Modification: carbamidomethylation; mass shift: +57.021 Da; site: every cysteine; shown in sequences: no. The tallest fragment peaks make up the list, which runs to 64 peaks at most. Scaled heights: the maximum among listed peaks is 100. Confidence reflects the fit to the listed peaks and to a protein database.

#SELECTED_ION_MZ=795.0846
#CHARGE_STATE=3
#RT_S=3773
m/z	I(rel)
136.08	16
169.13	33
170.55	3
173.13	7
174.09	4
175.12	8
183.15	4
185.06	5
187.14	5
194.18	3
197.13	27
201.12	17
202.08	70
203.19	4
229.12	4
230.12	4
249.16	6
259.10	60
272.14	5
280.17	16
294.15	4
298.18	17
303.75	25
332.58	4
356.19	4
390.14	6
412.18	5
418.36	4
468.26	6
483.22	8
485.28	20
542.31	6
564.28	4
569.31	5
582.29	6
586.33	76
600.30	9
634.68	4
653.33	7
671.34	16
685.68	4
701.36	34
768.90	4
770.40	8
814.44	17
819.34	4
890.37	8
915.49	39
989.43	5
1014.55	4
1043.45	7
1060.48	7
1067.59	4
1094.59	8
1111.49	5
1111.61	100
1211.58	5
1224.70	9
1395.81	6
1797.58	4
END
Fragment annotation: y1 +R (175.12) | y4 +PVN (485.28) | y5 +T (586.33) | y6 +D (701.36) | y7 +L (814.44) | y8 +T (915.49) | y9 +V (1014.55) | y10 +P (1111.61) | y11 +L (1224.70) | b2 +NS (202.08) | b3 +G (259.10) | b4 +M (390.14) | b9 (819.34) | b10 +A (890.37) | b11 +V (989.43) | b12 +A (1060.48) | y2-NH3 (272.14) | y4-NH3 (468.26) | y5-NH3 (569.31) | y10-NH3 (1094.59) | b2-NH3 (185.06) | b12-NH3 (1043.45) | a2 (174.09) | internal-PV-CO (169.13) | internal-VT-CO (173.13) | internal-PV (197.13) | internal-VT (201.12) | internal-LD (229.12) | internal-PVT-H2O (280.17) | internal-PVT (298.18)
Putative peptide: NSGMPSGSTAVAVLPVTLDTPVNR
Match confidence: 99%
Alternatives: none
Modifications: none
Formula: C101H171N29O35S
Theoretical neutral mass: 2382.2213 Da
Error: +4.5 ppm
Bond coverage: 16 of 23
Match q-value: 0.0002
Species: Equus caballus
Measured neutral mass: 2382.232 Da

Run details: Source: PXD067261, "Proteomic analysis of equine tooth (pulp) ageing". This sample is of Equus caballus origin. Conditions of this sample: material: dental pulp of cheek tooth; extract: guanidine hydrochloride extract. The proteins had been digested by trypsin. Instrument for these spectra: Q Exactive HF.